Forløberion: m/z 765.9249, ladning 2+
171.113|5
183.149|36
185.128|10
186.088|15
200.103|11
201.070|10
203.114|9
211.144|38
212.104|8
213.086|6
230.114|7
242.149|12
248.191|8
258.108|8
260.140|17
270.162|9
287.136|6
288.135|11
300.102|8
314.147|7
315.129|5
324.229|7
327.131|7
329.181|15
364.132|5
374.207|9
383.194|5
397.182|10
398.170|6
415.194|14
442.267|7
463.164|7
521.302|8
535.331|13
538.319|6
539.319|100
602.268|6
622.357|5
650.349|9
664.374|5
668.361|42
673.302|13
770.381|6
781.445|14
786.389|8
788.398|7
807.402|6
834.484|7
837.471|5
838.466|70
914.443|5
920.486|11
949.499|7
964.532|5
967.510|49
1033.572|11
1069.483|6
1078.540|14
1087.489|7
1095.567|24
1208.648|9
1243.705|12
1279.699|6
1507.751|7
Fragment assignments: y2 = 248.191, y7 = 807.402, y8 = 920.486, y9 = 1033.572, y11 = 1243.705, y11++ = 622.357, b2 = 288.135, a2 = 260.140
Possible identities:
* TWPLILDTDDLPK[Label:2H(4)] [50%]

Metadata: The sample was sourced from Homo sapiens. The sample: strain: HAP1; material: cells; dose: 5 µM; time: 4 hours; extract: diGly (ubiquitin remnant) peptide enrichment. Proteolytic enzyme: trypsin. Fragmentation: HCD; instrument: Q Exactive Plus.